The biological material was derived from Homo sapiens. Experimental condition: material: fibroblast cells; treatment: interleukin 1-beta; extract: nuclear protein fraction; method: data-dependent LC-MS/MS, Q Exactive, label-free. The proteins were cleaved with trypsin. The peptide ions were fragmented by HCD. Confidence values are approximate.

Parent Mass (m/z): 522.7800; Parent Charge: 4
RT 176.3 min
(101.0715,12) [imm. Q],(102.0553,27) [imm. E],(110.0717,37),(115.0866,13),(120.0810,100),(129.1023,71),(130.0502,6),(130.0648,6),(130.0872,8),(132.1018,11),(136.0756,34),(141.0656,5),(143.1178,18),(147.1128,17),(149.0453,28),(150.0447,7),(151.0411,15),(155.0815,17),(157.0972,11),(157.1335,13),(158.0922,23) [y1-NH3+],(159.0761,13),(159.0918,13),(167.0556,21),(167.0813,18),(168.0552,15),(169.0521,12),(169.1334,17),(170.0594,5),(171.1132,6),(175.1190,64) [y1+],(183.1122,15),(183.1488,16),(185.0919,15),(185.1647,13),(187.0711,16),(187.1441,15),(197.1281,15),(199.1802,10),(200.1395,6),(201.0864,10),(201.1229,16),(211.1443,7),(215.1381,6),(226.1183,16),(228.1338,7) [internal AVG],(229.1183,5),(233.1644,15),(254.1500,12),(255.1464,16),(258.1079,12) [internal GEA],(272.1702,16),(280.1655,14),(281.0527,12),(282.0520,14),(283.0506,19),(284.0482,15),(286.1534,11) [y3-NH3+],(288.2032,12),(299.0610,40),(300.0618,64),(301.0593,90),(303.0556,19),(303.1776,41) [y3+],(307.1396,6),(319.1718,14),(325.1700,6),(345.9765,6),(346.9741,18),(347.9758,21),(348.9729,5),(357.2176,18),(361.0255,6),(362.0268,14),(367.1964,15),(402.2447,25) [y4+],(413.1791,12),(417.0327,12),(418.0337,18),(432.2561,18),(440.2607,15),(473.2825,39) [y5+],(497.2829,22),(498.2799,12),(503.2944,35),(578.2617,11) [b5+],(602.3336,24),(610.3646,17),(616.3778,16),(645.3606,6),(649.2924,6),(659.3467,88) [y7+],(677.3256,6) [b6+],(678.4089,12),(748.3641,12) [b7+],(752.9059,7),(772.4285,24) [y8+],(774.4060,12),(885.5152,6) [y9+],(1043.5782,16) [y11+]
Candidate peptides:
1. SKM[+15.9949]SQVAPSLSALIGEAVGAR 0.90
Mods: oxidation on M3
Molecular formula: C88H154N26O30S
Calculated mass: 2087.1045 Da
Mass error: -6.5 ppm
Cleavages seen: 11 of 20
Protein: Nucleolar protein 56 (NOP56, O00567)
Species: Homo sapiens
Observed mass: 2087.091 Da
Order not fixed by the main ion series: S1-Q5, P8-L10, S11-A12, G15-E16, G19-A20